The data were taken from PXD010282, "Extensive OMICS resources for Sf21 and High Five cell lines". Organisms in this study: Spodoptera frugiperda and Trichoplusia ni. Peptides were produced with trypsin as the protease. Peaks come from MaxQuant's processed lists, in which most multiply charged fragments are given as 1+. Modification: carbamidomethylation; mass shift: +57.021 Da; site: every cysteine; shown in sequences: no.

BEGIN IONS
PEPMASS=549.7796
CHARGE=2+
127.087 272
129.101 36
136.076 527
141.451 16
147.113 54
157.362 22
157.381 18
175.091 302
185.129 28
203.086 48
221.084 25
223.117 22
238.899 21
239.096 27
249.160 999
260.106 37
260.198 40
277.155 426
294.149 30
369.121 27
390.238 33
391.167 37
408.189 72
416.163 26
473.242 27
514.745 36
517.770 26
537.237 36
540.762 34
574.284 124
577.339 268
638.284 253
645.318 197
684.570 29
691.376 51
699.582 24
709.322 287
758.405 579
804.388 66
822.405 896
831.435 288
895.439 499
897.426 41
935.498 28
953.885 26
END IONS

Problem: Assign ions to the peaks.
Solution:
- y(1)+, 147.11
- y(2)+, 294.15
- y(3)+, 408.19
- y(4)+, 537.24
- y(5)+, 638.28
- y(6)+, 709.32
- y(7)+, 822.41
- y(8)+, 935.50
- b(2)+, 277.16
- b(3)+, 390.24
- b(6)+, 691.38
- y(1)-H2O+, 129.10
- y(3)-NH3+, 391.17
- y(5)-CH4SO+, 574.28
- y(6)-CH4SO+, 645.32
- y(7)-CH4SO+, 758.41
- y(7)-H2O+, 804.39
- a(2)+, 249.16
- internal-LA, 185.13
- immonium Y, 136.08

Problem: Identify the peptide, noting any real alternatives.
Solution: YILATENM[+15.9949]K
Posterior probability: 99%

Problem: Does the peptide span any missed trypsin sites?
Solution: No missed cleavages.